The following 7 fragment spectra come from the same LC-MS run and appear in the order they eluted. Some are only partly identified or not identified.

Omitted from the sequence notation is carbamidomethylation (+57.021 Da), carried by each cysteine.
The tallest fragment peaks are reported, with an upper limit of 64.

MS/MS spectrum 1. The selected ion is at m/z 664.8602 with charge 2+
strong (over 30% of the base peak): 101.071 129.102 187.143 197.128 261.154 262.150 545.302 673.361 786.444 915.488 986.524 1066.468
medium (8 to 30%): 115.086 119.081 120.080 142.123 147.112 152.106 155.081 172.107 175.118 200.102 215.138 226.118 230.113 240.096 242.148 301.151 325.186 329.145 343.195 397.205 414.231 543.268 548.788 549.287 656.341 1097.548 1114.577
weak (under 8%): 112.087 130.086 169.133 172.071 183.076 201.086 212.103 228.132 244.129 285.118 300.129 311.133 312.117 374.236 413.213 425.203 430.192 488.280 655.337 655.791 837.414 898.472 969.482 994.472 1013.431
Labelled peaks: 147.11 = y1 +K, 261.15 = y2 +N, 374.24 = y3 +I, 488.28 = y4 +N, 545.30 = y5 +G, 673.36 = y6 +Q, 786.44 = y7 +I, 915.49 = y8 +E, 986.52 = y9 +A, 1114.58 = y10 +Q, 215.14 = b2 +LT, 343.20 = b3 +Q, 414.23 = b4 +A, 543.27 = b5 +E, 129.10 = y1-18, 130.09 = y1-17, 244.13 = y2-17, 969.48 = y9-17, 1097.55 = y10-17, 548.79 = y10-18^2, 549.29 = y10-17^2, 197.13 = b2-18, 325.19 = b3-18, 397.21 = b4-17, 187.14 = a2, 656.34 = p-17^2, 172.07 = internal GN, 172.11 = internal QA-28, 183.08 = internal AE-18, 200.10 = internal QA, 201.09 = internal AE, 212.10 = internal TQ-18, 228.13 = internal NI, 230.11 = internal TQ, 242.15 = internal IQ, 300.13 = internal QGN, 301.15 = internal TQA, 311.13 = internal QAE-18, 329.15 = internal QAE, 413.21 = internal IQGN, 430.19 = internal TQAE, 101.07 = imm Q
Match: LTQAEIQGNINK 99%

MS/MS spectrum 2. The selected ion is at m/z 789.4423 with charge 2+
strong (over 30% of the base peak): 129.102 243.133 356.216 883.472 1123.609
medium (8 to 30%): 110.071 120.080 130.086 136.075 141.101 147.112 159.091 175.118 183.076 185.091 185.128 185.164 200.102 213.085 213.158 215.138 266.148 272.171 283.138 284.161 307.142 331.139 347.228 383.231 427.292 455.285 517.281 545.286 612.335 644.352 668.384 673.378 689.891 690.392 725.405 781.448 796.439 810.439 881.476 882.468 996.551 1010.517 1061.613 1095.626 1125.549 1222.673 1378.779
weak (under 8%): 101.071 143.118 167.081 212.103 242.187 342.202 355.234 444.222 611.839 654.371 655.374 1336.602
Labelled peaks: 147.11 = y1 +K, 307.14 = y2 +C, 517.28 = y4 +PI, 673.38 = y5 +R, 810.44 = y6 +H, 881.48 = y7 +A, 1010.52 = y8 +E, 1123.61 = y9 +L, 1222.67 = y10 +V, 611.84 = y10^2, 668.38 = y11^2 +L, 243.13 = b2 +LE, 356.22 = b3 +L, 455.29 = b4 +V, 1061.61 = b9, 129.10 = y1-18, 130.09 = y1-17, 215.14 = a2, 427.29 = a4, 342.20 = internal ELV, 110.07 = imm H, 612.34 = y10^2 isotope
Match: LELVLEAHRPICK 99%

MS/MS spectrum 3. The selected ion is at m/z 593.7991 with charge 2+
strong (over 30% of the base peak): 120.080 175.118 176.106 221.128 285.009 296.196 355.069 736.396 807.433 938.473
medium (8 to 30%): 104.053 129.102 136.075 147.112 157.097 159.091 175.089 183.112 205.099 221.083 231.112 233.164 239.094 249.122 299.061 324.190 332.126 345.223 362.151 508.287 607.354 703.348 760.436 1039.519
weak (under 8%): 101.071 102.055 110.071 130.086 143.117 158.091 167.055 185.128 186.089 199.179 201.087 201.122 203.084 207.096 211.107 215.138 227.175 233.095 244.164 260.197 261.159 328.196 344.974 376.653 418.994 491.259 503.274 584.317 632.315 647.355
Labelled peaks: 175.12 = y1 +R, 345.22 = y3 +GI, 508.29 = y4 +Y, 607.35 = y5 +V, 736.40 = y6 +E, 807.43 = y7 +A, 938.47 = y8 +M, 1039.52 = y9 +T, 249.12 = b2 +FT, 158.09 = y1-17, 328.20 = y3-17, 491.26 = y4-17, 231.11 = b2-18, 362.15 = b3-18, 221.13 = a2, 175.09 = internal MA-28, 201.09 = internal AE, 203.08 = internal MA, 205.10 = internal TM-28, 233.10 = internal TM, 332.13 = internal MAE, 102.06 = imm E, 104.05 = imm M, 120.08 = imm F, 136.08 = imm Y
Match: FTMAEVYGIR 99%

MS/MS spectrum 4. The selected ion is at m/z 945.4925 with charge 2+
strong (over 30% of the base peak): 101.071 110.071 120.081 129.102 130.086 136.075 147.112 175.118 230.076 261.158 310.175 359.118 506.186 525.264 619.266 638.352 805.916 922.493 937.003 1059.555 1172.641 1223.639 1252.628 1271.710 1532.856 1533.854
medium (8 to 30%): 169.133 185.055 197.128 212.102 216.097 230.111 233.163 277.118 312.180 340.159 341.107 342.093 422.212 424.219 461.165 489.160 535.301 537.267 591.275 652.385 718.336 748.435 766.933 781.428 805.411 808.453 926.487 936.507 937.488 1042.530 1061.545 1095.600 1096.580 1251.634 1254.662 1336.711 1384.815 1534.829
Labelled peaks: 147.11 = y1 +K, 310.18 = y2 +Y, 424.22 = y3 +N, 525.26 = y4 +T, 638.35 = y5 +I, 808.45 = y7 +GI, 922.49 = y8 +N, 1059.56 = y9 +H, 1172.64 = y10 +I, 1271.71 = y11 +V, 230.08 = b2 +NN[Deamidated], 359.12 = b3 +E, 506.19 = b4 +F, 619.27 = b5 +I, 718.34 = b6 +V, 1252.63 = b11, 129.10 = y1-18, 130.09 = y1-17, 1042.53 = y9-17, 341.11 = b3-18, 342.09 = b3-17, 489.16 = b4-17, 591.28 = a5, 216.10 = internal TN, 233.16 = internal FI-28, 261.16 = internal FI, 277.12 = internal EF, 422.21 = internal IHNG, 110.07 = imm H, 120.08 = imm F, 136.08 = imm Y
Match: NN[Deamidated]EFIVIHNGIITNYK 70% / N[Deamidated]NEFIVIHNGIITNYK 30%

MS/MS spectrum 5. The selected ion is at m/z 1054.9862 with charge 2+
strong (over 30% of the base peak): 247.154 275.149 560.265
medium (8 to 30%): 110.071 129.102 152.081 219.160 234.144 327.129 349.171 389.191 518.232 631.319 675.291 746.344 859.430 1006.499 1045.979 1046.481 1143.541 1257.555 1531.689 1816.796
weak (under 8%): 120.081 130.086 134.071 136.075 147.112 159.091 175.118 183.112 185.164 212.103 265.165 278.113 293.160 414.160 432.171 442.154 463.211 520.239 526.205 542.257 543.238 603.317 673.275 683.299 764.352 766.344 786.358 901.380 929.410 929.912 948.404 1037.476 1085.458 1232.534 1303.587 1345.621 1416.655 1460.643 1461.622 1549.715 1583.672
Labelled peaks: 147.11 = y1 +K, 234.14 = y2 +S, 349.17 = y3 +D, 463.21 = y4 +N, 560.27 = y5 +P, 675.29 = y6 +D, 948.40 = y8 +CI, 1085.46 = y9 +H, 543.24 = y9^2, 1232.53 = y10 +F, 1345.62 = y11 +L, 1460.64 = y12 +D, 1816.80 = y15 +NEI, 293.16 = b2 +[Acetyl]-HL, 764.35 = b6, 1549.72 = b12, 129.10 = y1-18, 130.09 = y1-17, 542.26 = y5-18, 275.15 = b2-18, 389.19 = b3-18, 518.23 = b4-18, 631.32 = b5-18, 746.34 = b6-18, 859.43 = b7-18, 1006.50 = b8-18, 1143.54 = b9-18, 1303.59 = b10-18, 1416.66 = b11-18, 1531.69 = b12-18, 766.34 = b12-18^2, 929.41 = b15-18^2, 929.91 = b15-17^2, 152.08 = a1, 265.17 = a2, 1045.98 = p-18^2, 1046.48 = p-17^2, 212.10 = internal PN, 327.13 = internal DPN, 414.16 = internal PNDS, 442.15 = internal DPND, 526.21 = internal HCID, 110.07 = imm H, 120.08 = imm F
Match: [Acetyl]-HLNEIDLFHCIDPNDSK 99%

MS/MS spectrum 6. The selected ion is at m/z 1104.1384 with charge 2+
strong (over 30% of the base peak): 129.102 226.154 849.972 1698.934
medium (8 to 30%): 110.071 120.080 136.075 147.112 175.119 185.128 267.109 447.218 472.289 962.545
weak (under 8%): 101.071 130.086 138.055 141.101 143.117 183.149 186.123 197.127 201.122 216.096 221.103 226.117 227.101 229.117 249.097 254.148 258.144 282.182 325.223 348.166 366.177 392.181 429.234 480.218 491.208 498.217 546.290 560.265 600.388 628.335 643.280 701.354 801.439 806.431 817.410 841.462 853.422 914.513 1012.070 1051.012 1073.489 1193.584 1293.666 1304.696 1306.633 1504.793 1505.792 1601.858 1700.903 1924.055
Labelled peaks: 175.12 = y1 +R, 472.29 = y4 +PIS, 600.39 = y5 +K, 1304.70 = y11, 1601.86 = y14 +PSI, 801.44 = y14^2, 1698.93 = y15 +P, 849.97 = y15^2, 1924.06 = y17 +PK, 962.55 = y17^2, 1012.07 = y18^2 +V, 185.13 = b2 +IA, 841.46 = y15-17^2, 197.13 = internal VP, 201.12 = internal SI, 226.15 = internal PK, 325.22 = internal VPK, 120.08 = imm F
Match: IAVPKPPSIEEFSIVKPISR 90%

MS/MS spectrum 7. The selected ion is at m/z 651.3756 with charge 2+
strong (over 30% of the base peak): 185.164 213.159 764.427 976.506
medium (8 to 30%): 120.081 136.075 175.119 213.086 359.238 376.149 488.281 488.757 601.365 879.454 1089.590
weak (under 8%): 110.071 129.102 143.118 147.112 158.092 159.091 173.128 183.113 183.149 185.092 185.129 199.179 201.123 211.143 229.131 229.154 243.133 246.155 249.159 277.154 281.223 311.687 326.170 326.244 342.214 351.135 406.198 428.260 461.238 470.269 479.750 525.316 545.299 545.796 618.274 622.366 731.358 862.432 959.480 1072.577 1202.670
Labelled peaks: 175.12 = y1 +R, 246.16 = y2 +A, 359.24 = y3 +I, 488.28 = y4 +E, 601.37 = y5 +L, 764.43 = y6 +Y, 879.45 = y7 +D, 976.51 = y8 +P, 488.76 = y8^2, 1089.59 = y9 +L, 545.30 = y9^2, 1202.67 = y10 +I, 213.16 = b2 +VI, 326.24 = b3 +L, 158.09 = y1-17, 229.13 = y2-17, 342.21 = y3-17, 470.27 = y4-18, 862.43 = y7-17, 959.48 = y8-17, 479.75 = y8-18^2, 185.16 = a2, 183.15 = internal LP-28, 185.09 = internal PD-28, 185.13 = internal IA, 211.14 = internal LP, 213.09 = internal PD, 243.13 = internal LE, 249.16 = internal YL-28, 277.15 = internal YL, 326.17 = internal LPD, 376.15 = internal PDY, 406.20 = internal YLE, 618.27 = internal PDYLE, 731.36 = internal PDYLEI, 136.08 = imm Y, 545.80 = y9^2 isotope
Match: VILPDYLEIAR 99%

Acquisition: The sample was taken from Homo sapiens. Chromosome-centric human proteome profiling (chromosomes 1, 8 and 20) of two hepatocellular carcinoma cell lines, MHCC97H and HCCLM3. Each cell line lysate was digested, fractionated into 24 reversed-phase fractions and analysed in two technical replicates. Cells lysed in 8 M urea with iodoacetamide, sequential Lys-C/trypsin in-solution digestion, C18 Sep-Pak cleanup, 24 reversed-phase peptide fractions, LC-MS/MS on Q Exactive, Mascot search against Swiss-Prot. Sample conditions: run type: fraction series; strain: HCCLM3; material: cells; health: hepatocellular carcinoma; method: Q Exactive, data-dependent LC-MS/MS. Fragmentation technique: HCD.